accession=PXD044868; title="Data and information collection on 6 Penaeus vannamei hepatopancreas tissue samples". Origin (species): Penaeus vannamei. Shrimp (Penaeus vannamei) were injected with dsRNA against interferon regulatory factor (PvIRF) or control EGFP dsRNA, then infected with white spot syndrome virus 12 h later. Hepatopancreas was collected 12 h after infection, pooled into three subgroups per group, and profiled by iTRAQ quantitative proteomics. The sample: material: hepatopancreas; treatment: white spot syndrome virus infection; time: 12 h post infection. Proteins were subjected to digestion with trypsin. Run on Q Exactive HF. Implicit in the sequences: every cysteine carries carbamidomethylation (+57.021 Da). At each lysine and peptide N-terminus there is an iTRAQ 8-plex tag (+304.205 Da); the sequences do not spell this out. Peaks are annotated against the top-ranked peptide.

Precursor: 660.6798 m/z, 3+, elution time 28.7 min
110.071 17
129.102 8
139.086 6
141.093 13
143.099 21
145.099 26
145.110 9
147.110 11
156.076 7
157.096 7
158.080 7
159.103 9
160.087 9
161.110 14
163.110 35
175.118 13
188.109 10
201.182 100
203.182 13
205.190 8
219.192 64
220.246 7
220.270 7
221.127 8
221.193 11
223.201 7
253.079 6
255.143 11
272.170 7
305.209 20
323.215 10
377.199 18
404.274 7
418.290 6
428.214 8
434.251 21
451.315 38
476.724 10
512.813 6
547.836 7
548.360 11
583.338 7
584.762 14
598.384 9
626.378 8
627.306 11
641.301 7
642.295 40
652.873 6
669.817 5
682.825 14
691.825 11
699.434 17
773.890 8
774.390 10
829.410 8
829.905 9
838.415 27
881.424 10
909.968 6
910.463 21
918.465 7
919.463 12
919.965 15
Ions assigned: 451.32 is y(1)+ | 434.25 is b(1)+ | 305.21 is whole tag | 699.43 is y(3)+ | 682.83 is b(9)-H2O++ | 584.76 is b(7)++ | 691.83 is b(9)++ | 476.72 is b(5)++ | 774.39 is y(10)++ M+1 | 598.38 is y(2)+ | 773.89 is y(10)++ | 641.30 is b(8)++
Best candidate: ESCRDESITFK (confidence 99%)
Formula: C70[13C]14H138N22[15N]2O28S; Theoretical neutral mass: 1979.0243 Da; Intensity explained: 19%; Cleavages seen: 6 of 10; Measured neutral mass: 1979.018 Da; Residues whose order the peaks leave open: S2-D5, E6-S7